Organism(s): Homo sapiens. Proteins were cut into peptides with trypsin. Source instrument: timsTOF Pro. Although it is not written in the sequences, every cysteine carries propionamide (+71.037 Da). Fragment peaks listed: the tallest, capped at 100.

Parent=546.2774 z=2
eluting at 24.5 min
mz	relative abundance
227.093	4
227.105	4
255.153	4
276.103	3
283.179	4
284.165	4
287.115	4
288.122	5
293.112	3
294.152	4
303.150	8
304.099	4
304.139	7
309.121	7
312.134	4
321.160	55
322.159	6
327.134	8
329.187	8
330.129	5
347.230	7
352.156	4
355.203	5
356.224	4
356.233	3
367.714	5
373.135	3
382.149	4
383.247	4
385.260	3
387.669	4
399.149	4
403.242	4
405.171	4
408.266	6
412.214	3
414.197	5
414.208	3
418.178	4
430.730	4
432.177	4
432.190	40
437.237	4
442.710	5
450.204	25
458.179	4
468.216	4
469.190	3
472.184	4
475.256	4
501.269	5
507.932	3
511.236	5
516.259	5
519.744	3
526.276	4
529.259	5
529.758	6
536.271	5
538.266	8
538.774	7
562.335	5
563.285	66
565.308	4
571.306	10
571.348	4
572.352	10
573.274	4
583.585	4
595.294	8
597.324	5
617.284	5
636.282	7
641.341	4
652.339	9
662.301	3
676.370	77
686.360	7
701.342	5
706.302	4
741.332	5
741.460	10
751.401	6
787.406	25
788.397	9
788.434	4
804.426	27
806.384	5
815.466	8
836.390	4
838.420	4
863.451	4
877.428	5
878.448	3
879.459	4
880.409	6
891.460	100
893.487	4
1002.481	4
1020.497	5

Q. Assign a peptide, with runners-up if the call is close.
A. AESQLLECK (confidence 0.99)

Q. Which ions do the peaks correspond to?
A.
891.460	y7
676.370	y5
563.285	y4
321.160	y2
432.190	y3-H2O
804.426	y6
787.406	y6-NH3
450.204	y3
303.150	y2-H2O
304.139	y2-NH3
288.122	b3
1020.497	y8
501.269	a5
529.259	b5
1002.481	y8-H2O
399.149	b4-NH3
437.237	y7-H2O^2

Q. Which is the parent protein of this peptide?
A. Nucleoprotein TPR (TPR, P12270), residues 1120 to 1128.

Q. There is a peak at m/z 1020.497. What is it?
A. The peak at m/z 1020.497 is assigned to y8, which represents the last 8 residues (ESQLLECK), charge 1+.

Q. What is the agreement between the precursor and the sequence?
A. Error +6.8 ppm vs. calculated m/z 546.2737.

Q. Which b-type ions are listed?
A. b3 and b5.